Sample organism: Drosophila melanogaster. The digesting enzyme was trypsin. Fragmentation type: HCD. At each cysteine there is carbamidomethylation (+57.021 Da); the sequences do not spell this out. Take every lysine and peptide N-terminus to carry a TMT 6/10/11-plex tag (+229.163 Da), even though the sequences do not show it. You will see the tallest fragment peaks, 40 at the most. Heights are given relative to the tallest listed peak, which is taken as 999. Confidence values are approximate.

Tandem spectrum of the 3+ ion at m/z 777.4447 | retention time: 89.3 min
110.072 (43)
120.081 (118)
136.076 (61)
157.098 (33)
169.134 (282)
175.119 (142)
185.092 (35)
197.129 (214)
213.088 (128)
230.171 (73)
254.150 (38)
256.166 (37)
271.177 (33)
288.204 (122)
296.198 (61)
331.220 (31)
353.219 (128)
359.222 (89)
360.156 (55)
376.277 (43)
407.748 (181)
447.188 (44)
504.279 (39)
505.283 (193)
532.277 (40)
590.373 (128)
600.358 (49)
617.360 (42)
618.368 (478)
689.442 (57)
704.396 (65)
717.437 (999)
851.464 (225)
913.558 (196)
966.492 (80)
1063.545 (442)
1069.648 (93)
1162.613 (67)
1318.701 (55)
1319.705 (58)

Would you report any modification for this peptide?
The answer is no.

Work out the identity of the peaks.
b_5 717.437; b_4 618.368; y_9 1063.545; internal VP-CO 169.134; y_7 851.464; internal VP 197.129; b_7 913.558; b_3 505.283; y_1 175.119; internal PVVG 353.219; a_4 590.373; internal PD 213.088; y_2 288.204; imm. F 120.081; b_9 1069.648; y_8 966.492; cleaved tag 230.171; y_10 1162.613; y_6 704.396; internal VPV 296.198; y_12 iso1 1319.705; a_5 689.442; y_12 1318.701; internal PDF 360.156; b_4-H2O 600.358; internal PDFS 447.188; y_5 617.360; y_9++ 532.277; y_4 504.279; internal VVG 256.166; internal PD-CO 185.092; internal VG 157.098; y_2-NH3 271.177; b_1 331.220

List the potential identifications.
TSSIVPVVGVVPDFSLSELR
Estimated probability: 0.99

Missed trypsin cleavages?
No, none.

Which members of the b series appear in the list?
b1, b3, b4, b5, b7 and b9.